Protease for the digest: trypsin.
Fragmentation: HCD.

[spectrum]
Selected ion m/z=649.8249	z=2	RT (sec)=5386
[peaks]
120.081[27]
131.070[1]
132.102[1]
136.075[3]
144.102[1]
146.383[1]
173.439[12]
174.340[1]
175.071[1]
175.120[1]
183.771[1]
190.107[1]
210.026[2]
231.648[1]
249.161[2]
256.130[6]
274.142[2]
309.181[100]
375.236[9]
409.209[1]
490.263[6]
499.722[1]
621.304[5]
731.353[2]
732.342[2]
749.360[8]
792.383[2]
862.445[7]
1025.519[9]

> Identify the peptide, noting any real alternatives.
{"SSVYLQMN[Deamidated]SLR": 0.99}

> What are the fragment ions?
y1 = 175.12; y3 = 375.24; y4 = 490.26; y5 = 621.30; y6 = 749.36; y7 = 862.45; y8 = 1025.52; b2 = 175.07; b3 = 274.14; y6-H2O = 731.35; y6-NH3 = 732.34; b3-H2O = 256.13; imm Y = 136.08